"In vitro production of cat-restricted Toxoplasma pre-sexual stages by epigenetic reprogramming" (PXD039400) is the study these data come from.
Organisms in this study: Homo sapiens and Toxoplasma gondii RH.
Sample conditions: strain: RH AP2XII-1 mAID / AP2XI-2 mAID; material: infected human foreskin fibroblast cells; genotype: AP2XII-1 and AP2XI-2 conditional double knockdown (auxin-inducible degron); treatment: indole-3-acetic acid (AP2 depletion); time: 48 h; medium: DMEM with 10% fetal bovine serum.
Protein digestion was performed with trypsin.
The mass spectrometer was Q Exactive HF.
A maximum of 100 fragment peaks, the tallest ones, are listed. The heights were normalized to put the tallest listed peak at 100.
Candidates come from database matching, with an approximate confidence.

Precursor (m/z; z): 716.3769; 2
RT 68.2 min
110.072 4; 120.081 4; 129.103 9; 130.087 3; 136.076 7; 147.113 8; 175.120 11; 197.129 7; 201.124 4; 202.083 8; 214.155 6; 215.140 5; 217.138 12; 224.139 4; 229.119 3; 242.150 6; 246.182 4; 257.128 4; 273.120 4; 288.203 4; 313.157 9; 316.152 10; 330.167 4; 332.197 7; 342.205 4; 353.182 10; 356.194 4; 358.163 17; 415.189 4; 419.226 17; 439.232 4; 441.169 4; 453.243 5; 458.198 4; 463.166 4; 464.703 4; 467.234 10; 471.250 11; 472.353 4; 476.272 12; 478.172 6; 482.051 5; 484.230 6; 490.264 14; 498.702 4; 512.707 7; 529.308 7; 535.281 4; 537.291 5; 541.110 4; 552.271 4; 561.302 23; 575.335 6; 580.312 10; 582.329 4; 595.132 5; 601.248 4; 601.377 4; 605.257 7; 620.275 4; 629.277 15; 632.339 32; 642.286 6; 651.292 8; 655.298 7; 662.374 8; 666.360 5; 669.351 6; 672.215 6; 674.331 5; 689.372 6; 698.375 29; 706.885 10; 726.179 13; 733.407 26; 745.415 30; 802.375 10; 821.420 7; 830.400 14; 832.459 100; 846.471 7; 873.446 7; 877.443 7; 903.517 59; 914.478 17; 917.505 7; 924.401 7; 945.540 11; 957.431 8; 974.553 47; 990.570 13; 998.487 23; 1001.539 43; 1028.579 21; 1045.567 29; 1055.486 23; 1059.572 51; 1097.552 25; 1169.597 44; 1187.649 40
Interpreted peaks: {"147.113": "y1 +K", "476.272": "y4 +TID", "575.335": "y5 +V", "662.374": "y6 +S", "733.407": "y7 +A", "903.517": "y9 +GL", "974.553": "y10 +A", "580.312": "y12++ +NA", "202.083": "b2 +SN", "273.120": "b3 +A", "458.198": "b5 +NA", "129.103": "y1-H2O", "130.087": "y1-NH3", "441.169": "b5-NH3"}
ID: SNANAAGLASVTIDK
Estimated confidence: 0.99
Calculated mass: 1430.7365 Da; Intensity explained: 17%; Protein: Adaptin N terminal region domain-containing protein (BN1205_082960, B9QDX9); Residues: 373-387; Organism: Toxoplasma gondii; Residues whose order the peaks leave open: S1-N2, N4-A5, G7-L8, T12-D14
Likely co-fragmented peptide: QLQNISLAAASGGAK/2 at m/z 714.90, with b2 242.150, y5 419.226, y6 490.264, y7 561.302, y8 632.339, y11 945.540